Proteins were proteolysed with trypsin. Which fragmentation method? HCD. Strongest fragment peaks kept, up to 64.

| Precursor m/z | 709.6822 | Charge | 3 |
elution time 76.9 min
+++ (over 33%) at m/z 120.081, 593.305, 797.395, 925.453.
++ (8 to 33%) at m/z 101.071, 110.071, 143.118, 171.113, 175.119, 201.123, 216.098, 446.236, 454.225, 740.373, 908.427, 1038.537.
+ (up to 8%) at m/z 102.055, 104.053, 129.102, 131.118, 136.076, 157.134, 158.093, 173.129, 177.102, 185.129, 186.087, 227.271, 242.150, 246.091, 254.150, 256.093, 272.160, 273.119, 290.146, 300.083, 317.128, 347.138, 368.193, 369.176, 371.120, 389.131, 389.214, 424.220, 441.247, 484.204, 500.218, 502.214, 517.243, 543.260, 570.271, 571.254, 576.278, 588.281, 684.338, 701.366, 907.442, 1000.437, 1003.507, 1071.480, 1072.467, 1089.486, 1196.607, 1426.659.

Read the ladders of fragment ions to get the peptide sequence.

The precursor ion at m/z 709.6822 carries charge 3+, so its neutral mass is 2126.025 Da.

We read the y series from the C-terminus, starting from water plus a proton (19.018):
y1 175.119: +156.101 = R
y2 290.146: +115.027 = D
y3 389.214: +99.068 = V
y4 446.236: +57.022 = G
y5 593.305: +147.069 = F
y6 740.373: +147.068 = F
y7 797.395: +57.022 = G
y8 925.453: +128.058 = Q
y9 1038.537: +113.084 = L/I
y11 1196.607: +158.070 = possibly A + S, or G + T (order not shown)
y13 1426.659: +230.052 = possibly D + D
MH+ minus the last y ion: 700.37 = residues left unassigned

Start at 1.007 (a proton) and follow the b series from the N-terminus:
b2 171.113: +170.106 = possibly A + V, or G + L/I (order not shown)
b3 272.160: +101.047 = T
b5 517.243: +245.083 = possibly M + N (order not shown)
b6 588.281: +71.038 = A
b7 701.366: +113.085 = L/I
b ion 1089.486: +388.120 = residues left unassigned

Putting the steps together: {170.106}T{245.083}AL{230.052}{158.070}LQGFFGVDR. This is not a full sequence. I and L are not distinguished.

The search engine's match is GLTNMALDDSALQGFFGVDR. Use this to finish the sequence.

GL accounts for the 170.106 gap (calc. 170.106).
NM accounts for the 245.083 gap (calc. 245.083).
DD accounts for the 230.052 gap (calc. 230.054).
SA accounts for the 158.070 gap (calc. 158.069).
Peptide mass: 2126.010 Da (calculated).

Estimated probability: 99%
Annotated peaks:
y7: 797.395
F immonium: 120.081
y8: 925.453
y5: 593.305
y1: 175.119
y4: 446.236
y8-NH3: 908.427
y6: 740.373
a2: 143.118
y9: 1038.537
Q immonium: 101.071
y8-H2O(2+): 454.225
b2: 171.113
internal TN: 216.098
internal LQ: 242.150
internal AL-CO: 157.134
y2: 290.146
b3: 272.160
y8-H2O: 907.442
y2-NH3: 273.119
b5: 517.243
b6: 588.281
internal NM: 246.091
b6-NH3: 571.254
y3: 389.214
b3-H2O: 254.150
b11-NH3: 1072.467
M immonium: 104.053
b11: 1089.486
b7: 701.366
internal AL: 185.129
internal NMA: 317.128
b7-NH3: 684.338
b5-NH3: 500.218
b11-H2O: 1071.480
internal DDSA: 389.131
b10-H2O: 1000.437
y11: 1196.607
b4-H2O: 368.193
b6-H2O: 570.271
y13: 1426.659
y5-NH3: 576.278
y1-NH3: 158.093
internal QG: 186.087
internal TNM: 347.138
b4-NH3: 369.176